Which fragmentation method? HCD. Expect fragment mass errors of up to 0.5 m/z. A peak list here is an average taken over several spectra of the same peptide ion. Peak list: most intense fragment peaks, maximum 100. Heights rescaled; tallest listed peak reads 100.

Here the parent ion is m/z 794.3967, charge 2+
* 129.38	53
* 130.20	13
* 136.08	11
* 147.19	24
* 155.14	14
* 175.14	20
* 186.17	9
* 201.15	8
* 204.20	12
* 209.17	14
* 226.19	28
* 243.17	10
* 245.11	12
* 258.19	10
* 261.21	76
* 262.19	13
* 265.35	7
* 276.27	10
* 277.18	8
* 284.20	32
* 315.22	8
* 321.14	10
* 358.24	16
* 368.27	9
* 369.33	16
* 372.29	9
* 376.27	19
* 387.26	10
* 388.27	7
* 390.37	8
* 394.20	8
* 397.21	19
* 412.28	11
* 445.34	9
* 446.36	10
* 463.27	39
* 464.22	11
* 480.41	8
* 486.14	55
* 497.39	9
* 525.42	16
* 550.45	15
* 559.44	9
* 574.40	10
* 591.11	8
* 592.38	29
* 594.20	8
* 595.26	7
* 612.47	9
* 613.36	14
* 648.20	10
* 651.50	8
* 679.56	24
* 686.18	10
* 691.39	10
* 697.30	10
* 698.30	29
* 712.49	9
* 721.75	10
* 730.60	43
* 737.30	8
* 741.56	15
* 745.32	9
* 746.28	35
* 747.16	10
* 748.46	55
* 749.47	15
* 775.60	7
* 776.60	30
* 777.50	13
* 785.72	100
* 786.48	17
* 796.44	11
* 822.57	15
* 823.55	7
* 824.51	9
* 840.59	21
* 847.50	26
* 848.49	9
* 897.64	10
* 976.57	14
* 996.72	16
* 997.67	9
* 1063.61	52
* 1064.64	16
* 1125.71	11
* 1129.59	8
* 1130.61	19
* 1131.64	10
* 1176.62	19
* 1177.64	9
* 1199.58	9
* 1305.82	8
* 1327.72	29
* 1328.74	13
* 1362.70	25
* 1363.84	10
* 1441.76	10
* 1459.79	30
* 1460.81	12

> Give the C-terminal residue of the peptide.
Lysine (K).

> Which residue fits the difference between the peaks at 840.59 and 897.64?
For a gap of 57.05, the match is glycine (G), with residue mass 57.02.

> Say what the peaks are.
* 147.19 = y1 +K
* 204.20 = y2 +G
* 261.21 = y3 +G
* 376.27 = y4 +D
* 463.27 = y5 +S
* 592.38 = y6 +E
* 691.39 = y7 +V
* 748.46 = y8 +G
* 847.50 = y9 +V
* 976.57 = y10 +E
* 1063.61 = y11 +S
* 1176.62 = y12 +I
* 1305.82 = y13 +E
* 1362.70 = y14 +G
* 1459.79 = y15 +P
* 730.60 = y15++
* 226.19 = b2 +KP
* 412.28 = b4 +GE
* 525.42 = b5 +I
* 612.47 = b6 +S
* 741.56 = b7 +E
* 840.59 = b8 +V
* 897.64 = b9 +G
* 996.72 = b10 +V
* 1125.71 = b11 +E
* 1327.72 = b13 +SD
* 1441.76 = b15 +GG
* 186.17 = y2-H2O
* 243.17 = y3-H2O
* 358.24 = y4-H2O
* 209.17 = b2-NH3
* 265.35 = b3-H2O
* 394.20 = b4-H2O
* 822.57 = b8-H2O
* 497.39 = a5
* 785.72 = parent-H2O++
* 464.22 = y5 isotope
* 749.47 = y8 isotope
* 848.49 = y9 isotope
* 997.67 = b10 isotope
* 1064.64 = y11 isotope
* 1177.64 = y12 isotope
* 1328.74 = b13 isotope
* 1363.84 = y14 isotope
* 1460.81 = y15 isotope

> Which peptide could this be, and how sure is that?
KPGEISEVGVESDGGK (prob. 99%)

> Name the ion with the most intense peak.
m/z 785.72 is labelled parent-H2O++, which refers to the whole peptide after loss of water.

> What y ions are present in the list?
y1, y2, y3, y4, y5, y6, y7, y8, y9, y10, y11, y12, y13, y14 and y15.